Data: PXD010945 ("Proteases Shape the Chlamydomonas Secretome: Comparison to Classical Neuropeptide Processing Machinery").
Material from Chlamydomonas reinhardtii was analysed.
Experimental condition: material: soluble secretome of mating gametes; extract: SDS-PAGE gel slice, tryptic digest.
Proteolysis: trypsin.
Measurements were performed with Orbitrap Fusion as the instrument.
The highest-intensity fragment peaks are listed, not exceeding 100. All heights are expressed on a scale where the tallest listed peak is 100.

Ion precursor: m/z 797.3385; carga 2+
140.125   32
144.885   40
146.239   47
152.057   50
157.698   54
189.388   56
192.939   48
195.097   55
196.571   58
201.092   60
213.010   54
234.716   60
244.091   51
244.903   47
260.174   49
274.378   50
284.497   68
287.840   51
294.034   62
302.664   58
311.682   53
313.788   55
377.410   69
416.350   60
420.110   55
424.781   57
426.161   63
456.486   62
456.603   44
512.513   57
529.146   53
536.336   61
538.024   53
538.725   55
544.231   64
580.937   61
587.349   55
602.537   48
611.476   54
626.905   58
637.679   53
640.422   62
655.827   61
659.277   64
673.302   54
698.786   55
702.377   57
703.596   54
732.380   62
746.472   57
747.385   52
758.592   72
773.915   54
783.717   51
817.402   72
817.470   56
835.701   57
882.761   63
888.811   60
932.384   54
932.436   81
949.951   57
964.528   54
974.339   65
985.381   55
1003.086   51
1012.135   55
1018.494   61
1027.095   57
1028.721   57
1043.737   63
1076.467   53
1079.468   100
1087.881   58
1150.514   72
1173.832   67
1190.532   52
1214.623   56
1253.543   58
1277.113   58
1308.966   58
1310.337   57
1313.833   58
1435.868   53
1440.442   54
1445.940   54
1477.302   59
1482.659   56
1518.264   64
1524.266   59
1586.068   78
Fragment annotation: 587.349 (y5+); 702.377 (y6+); 817.402 (y7+); 932.436 (y8+); 1079.468 (y9+); 1150.514 (y10+); 426.161 (b4-H2O+)
Peptide: EAQDAM(+15.99)DDDADILR
Estimated confidence: 90%
Runners-up: none
Chemical formula: C62H100N18O29S; Mass error: +0.0 ppm; Explained intensity: 10%; Protein match: UBA domain-containing protein (CHLRE_01g030550v5, A0A2K3E6Q3); Protein's organism: Chlamydomonas reinhardtii; Stretches of unproven order: E1-D4, A10-R14